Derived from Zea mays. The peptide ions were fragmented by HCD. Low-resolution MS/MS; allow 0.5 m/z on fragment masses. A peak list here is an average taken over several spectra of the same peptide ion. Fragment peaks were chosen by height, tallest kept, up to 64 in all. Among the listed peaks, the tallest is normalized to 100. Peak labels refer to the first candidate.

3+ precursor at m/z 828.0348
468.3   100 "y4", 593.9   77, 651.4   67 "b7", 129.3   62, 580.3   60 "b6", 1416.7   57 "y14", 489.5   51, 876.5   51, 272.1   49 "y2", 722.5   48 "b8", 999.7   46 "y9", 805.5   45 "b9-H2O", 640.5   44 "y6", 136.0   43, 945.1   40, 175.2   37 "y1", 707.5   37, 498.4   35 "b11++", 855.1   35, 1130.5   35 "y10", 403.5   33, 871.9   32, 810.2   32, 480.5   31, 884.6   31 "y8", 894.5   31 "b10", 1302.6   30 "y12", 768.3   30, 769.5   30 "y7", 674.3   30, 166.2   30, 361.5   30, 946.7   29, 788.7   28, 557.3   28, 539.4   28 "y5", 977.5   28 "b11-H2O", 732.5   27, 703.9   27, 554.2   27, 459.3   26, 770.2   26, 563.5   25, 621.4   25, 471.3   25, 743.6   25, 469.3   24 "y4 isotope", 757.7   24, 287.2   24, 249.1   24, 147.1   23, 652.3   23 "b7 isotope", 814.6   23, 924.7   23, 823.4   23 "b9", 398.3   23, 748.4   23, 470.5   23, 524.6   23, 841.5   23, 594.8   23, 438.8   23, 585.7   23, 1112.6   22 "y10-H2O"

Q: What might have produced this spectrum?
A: [+42.0106]-AHSNGAAATATAGGGDMDDETAPVPR - 99%

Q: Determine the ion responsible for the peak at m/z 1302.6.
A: What appears at m/z 1302.6 is y12, namely the last 12 residues (GDMDDETAPVPR), charge 1+.

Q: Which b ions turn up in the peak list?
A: b6, b7, b8, b9, b10 and b11.